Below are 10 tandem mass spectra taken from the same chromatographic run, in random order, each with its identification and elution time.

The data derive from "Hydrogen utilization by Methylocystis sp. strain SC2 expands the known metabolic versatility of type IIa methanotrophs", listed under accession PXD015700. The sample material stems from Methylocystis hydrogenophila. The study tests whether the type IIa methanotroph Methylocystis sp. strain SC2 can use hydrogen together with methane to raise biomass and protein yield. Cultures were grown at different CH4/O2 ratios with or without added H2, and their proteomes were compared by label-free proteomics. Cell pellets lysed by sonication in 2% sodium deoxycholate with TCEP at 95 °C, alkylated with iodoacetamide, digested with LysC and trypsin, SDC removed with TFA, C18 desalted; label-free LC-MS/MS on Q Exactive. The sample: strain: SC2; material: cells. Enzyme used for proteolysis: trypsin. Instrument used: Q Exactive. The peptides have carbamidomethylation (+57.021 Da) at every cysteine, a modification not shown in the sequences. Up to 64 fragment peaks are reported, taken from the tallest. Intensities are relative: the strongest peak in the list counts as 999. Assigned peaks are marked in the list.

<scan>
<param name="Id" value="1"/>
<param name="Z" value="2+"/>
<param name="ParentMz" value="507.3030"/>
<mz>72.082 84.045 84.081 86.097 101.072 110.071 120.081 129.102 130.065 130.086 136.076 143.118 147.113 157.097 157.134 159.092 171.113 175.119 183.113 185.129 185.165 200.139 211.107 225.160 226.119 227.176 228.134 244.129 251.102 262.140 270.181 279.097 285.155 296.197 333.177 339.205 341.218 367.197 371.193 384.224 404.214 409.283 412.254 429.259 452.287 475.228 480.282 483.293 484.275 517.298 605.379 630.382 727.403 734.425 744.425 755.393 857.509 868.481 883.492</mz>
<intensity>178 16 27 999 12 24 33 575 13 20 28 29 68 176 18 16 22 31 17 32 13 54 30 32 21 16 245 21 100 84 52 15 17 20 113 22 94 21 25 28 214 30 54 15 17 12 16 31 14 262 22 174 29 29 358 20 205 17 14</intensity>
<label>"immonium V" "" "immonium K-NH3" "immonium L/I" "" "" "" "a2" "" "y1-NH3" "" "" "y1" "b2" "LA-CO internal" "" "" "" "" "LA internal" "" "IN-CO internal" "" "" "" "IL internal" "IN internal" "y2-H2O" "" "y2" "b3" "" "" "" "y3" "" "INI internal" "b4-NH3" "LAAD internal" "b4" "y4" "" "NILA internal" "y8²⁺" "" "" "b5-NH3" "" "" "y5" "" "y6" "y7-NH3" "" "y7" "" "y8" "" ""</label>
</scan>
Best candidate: GVINILAADK
Probability correct: 99%
tR = 69.0 min

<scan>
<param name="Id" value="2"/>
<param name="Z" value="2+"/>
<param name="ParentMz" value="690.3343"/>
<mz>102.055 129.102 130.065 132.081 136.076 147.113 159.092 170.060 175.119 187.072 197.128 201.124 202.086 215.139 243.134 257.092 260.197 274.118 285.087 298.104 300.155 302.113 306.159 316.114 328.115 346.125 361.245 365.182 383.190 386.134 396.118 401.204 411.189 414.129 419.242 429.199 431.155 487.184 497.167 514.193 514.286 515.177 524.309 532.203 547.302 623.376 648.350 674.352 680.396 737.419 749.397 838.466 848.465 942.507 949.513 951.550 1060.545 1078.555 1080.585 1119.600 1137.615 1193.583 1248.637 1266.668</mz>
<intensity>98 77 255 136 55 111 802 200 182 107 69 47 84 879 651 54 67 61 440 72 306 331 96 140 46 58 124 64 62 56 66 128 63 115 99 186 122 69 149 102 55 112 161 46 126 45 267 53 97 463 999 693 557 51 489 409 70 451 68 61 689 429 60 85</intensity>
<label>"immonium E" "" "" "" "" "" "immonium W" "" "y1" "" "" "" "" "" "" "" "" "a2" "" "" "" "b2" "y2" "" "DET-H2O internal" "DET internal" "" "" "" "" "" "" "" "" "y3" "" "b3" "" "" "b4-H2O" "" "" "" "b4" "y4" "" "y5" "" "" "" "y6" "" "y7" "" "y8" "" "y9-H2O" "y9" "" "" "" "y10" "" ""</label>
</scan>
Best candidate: WDETVTTQLMR
Probability correct: 99%
Probably mixed in: LEGELTGGVYTLK [z=2] - y1 147.113, b2 243.134, y2 260.197, b3 300.155, y3 361.245, b4 429.199, y4 524.309, y5 623.376, y6 680.396, y7 737.419, y8 838.466, y9 951.550, y11 1137.615
tR = 67.7 min

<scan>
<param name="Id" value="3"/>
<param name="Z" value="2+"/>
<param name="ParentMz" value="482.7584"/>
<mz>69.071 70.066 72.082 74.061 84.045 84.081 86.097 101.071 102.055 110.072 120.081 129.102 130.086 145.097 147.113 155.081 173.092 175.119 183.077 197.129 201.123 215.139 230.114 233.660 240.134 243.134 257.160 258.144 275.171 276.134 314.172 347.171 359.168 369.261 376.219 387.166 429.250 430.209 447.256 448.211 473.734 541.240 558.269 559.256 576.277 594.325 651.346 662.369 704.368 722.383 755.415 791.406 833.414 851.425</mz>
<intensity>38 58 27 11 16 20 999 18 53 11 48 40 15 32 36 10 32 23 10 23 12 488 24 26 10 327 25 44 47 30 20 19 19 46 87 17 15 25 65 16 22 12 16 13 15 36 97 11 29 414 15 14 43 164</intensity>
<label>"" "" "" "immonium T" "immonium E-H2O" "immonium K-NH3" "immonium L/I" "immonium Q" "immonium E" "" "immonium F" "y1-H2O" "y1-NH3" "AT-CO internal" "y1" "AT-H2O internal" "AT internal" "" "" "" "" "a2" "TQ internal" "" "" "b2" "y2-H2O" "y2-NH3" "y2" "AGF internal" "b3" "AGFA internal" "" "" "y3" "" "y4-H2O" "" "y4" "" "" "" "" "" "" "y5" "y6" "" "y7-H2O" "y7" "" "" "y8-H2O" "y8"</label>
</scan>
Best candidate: IEAGFATQK
Probability correct: 99%
tR = 31.0 min

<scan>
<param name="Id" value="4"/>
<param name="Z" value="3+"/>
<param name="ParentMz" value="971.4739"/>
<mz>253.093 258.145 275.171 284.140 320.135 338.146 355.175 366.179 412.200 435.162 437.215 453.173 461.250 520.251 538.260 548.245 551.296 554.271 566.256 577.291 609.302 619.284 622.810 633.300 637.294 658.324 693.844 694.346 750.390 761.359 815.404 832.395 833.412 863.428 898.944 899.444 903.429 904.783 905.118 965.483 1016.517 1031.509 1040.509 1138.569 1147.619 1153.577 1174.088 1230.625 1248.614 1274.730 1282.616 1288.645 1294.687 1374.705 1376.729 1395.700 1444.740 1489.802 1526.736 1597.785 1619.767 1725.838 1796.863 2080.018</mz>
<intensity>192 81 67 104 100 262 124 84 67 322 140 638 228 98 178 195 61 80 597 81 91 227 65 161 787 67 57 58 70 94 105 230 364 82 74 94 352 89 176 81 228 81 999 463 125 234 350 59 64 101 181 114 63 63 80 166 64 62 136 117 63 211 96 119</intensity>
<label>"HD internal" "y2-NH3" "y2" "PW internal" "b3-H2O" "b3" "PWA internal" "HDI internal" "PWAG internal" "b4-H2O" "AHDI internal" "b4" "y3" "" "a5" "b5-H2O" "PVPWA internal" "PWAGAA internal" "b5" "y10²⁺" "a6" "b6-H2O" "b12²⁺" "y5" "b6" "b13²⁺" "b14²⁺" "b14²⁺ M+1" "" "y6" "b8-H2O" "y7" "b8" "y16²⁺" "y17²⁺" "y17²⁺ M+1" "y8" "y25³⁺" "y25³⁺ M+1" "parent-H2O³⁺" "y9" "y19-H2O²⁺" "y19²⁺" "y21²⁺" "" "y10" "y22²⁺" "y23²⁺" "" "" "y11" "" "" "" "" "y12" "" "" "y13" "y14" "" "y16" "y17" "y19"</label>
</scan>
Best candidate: EAHDIAPVPWAGAAMLEHLAAQGDWQK
Probability correct: 99%
tR = 108.3 min

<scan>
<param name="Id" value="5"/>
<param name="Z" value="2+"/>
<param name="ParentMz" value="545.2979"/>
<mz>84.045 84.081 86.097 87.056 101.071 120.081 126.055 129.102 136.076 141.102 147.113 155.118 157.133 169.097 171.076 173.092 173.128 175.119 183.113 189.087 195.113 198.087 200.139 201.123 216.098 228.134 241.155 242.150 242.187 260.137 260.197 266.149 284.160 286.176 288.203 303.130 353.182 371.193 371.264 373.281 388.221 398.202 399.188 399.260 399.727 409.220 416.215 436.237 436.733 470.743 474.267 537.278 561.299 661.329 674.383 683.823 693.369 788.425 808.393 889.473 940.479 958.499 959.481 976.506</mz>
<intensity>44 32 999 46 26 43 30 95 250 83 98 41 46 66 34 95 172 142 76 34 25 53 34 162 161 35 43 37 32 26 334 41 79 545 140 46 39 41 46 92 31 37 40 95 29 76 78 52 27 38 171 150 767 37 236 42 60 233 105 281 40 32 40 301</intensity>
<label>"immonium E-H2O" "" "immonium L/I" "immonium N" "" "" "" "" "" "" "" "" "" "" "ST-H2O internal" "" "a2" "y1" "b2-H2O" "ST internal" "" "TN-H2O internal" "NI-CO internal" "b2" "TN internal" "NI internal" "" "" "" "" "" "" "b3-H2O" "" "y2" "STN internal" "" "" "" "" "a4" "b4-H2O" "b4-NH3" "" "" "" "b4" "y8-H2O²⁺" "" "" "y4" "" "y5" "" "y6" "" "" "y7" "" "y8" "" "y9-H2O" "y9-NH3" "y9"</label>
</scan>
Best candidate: ISTNISGELR
Probability correct: 99%
Probably mixed in: APPPPGGSYDGVQSFR [z=3] - b2 169.097, b3 266.149, y3 409.220, y4 537.278, b8 661.329, y6 693.369, y7 808.393
tR = 46.4 min

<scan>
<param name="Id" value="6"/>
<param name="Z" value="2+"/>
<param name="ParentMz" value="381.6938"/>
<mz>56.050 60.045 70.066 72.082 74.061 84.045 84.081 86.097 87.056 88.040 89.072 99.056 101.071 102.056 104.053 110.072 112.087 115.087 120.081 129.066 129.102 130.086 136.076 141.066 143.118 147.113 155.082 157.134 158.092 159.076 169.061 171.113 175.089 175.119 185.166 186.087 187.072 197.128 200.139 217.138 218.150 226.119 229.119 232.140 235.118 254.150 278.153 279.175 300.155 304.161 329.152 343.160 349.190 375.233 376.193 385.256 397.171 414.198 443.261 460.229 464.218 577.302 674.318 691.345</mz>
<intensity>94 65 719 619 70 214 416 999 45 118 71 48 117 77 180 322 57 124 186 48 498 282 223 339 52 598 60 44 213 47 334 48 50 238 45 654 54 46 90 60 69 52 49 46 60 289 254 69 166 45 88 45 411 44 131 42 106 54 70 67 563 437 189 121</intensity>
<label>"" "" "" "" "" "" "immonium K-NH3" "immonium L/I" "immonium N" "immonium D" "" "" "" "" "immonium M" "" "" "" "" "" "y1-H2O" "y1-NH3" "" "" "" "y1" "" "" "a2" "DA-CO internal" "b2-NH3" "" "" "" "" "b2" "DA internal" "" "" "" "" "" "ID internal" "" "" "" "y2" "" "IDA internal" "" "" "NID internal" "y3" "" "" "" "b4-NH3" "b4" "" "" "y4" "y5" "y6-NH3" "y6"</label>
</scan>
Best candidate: ANIDAMK
Probability correct: 99%
tR = 21.6 min

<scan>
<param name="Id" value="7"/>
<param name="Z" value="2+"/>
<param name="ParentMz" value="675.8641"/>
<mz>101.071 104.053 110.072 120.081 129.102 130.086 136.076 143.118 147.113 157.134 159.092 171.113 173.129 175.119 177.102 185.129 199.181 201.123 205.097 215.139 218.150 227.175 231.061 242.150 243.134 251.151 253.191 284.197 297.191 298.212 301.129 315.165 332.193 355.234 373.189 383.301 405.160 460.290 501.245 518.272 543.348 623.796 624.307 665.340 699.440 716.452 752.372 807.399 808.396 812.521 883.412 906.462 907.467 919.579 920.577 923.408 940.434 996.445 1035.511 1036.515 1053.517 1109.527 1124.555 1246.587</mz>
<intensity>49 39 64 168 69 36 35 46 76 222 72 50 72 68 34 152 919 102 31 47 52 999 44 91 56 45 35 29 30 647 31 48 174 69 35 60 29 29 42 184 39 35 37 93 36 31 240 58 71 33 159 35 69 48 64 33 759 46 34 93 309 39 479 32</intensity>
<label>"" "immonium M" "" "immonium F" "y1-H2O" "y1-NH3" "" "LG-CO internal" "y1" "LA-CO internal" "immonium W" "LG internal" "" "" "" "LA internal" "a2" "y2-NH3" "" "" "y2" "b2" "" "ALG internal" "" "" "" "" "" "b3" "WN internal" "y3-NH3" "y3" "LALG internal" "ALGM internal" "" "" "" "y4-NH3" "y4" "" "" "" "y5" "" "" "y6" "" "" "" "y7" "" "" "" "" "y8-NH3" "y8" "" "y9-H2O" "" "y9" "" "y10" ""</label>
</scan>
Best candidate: LLALGMSFWNAK
Probability correct: 99%
tR = 101.9 min

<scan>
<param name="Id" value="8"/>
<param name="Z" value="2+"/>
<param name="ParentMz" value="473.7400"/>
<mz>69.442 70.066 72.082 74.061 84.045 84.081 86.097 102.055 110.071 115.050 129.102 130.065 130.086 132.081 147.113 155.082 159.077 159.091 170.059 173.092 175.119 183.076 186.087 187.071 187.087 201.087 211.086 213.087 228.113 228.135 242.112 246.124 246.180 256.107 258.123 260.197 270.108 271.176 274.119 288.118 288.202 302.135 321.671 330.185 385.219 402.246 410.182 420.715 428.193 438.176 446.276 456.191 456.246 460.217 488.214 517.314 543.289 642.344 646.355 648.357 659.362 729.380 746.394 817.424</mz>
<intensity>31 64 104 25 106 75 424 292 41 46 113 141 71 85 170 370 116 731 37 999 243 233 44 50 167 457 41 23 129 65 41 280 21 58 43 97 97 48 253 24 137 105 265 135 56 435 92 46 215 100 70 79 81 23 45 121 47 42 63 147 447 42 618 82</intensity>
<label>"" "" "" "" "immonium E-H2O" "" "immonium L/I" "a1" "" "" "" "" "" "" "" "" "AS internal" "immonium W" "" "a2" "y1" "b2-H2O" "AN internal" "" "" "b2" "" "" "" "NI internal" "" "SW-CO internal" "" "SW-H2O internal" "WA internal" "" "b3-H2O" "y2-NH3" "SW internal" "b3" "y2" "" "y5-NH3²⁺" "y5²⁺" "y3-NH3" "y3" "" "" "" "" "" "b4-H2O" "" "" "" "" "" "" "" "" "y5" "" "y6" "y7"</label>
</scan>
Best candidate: EASWANIR
Probability correct: 99%
tR = 44.1 min

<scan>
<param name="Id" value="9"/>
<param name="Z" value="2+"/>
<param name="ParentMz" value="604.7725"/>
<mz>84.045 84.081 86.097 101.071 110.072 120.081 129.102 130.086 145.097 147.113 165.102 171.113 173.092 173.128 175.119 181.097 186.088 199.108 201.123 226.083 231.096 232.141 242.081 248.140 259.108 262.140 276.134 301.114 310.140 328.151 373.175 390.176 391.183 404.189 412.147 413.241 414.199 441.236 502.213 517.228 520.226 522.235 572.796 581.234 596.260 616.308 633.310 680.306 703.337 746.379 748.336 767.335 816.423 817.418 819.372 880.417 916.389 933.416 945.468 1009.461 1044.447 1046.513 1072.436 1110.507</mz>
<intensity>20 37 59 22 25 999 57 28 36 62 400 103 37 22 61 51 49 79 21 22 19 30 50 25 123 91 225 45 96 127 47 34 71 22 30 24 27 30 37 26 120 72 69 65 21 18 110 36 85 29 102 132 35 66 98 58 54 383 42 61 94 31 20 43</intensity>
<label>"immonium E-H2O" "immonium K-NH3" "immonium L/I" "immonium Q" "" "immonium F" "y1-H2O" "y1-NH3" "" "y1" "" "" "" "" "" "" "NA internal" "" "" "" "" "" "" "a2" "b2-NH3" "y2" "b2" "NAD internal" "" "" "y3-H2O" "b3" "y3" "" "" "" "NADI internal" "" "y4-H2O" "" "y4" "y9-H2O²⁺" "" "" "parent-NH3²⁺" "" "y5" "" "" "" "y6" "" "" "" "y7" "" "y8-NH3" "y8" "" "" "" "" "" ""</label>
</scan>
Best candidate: FQNADIEEDK
Probability correct: 99%
tR = 29.0 min

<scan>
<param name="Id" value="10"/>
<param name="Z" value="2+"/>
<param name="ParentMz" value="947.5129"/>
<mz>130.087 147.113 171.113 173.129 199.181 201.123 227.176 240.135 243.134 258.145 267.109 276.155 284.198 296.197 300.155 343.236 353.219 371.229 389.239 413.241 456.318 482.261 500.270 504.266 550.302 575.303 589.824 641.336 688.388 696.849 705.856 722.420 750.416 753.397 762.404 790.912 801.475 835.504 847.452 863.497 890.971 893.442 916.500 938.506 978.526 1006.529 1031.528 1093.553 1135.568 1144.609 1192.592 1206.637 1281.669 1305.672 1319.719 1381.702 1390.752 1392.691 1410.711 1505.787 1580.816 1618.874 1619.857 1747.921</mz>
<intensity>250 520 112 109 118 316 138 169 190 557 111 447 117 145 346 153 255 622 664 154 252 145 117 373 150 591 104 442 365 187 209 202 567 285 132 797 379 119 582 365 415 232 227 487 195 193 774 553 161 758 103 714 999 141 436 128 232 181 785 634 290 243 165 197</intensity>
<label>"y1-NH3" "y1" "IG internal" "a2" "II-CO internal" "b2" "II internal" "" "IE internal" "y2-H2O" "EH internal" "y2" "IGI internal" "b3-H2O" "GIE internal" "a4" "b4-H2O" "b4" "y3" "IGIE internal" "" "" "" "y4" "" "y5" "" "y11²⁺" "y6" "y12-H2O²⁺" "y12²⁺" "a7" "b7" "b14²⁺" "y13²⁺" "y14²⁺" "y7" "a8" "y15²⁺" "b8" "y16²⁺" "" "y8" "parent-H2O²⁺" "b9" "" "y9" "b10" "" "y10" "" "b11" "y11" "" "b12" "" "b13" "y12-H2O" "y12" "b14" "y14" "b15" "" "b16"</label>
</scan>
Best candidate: LSIGIEHIDDIIADLEK
Probability correct: 99%
tR = 114.4 min